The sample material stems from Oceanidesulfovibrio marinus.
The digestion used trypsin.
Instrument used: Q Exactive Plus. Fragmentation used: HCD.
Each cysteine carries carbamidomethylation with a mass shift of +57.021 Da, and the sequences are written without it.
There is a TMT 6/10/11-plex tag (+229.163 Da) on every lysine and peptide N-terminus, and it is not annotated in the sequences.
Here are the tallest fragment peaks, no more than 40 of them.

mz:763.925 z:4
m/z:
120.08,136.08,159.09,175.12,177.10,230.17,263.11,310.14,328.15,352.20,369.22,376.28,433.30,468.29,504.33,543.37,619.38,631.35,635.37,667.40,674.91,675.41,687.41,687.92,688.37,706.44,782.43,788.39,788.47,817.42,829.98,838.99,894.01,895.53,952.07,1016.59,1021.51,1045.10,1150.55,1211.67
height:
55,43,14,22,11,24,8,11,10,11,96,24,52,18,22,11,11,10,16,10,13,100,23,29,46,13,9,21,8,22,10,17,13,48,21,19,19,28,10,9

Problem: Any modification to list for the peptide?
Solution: Modifications to report: none.

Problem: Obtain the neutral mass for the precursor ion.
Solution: 3051.671 Da, from (m/z − 1.00728) × 4.

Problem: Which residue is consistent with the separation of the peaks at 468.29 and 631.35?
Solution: The peaks are 163.06 apart, matching tyrosine (Y) with residue mass 163.06.

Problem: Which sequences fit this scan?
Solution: SILYASQKPETLLEGFEGYVPPR
Confidence: 99%

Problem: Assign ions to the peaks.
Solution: immonium F (120.08); immonium Y (136.08); y1 (175.12); intact tag (230.17); int(PET-H2O) (310.14); int(PET) (328.15); y3-NH3 (352.20); y3 (369.22); y4 (468.29); b3 (543.37); y5 (631.35); b8^2 (675.41); b4 (706.44); y7 (817.42); b11-H2O^2 (829.98); b11^2 (838.99); b12^2 (895.53); b13^2 (952.07); b14^2 (1016.59); y9 (1021.51); b15^2 (1045.10); y10 (1150.55); b18^2 (1211.67)

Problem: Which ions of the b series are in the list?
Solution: b3, b4, b8, b11, b12, b13, b14, b15 and b18.

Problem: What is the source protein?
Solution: Cytokinin riboside 5'-monophosphate phosphoribohydrolase (DQK91_21120, A0A6P1ZAV2), residues 161 to 183.

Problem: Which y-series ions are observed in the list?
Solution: y1, y3, y4, y5, y7, y9 and y10.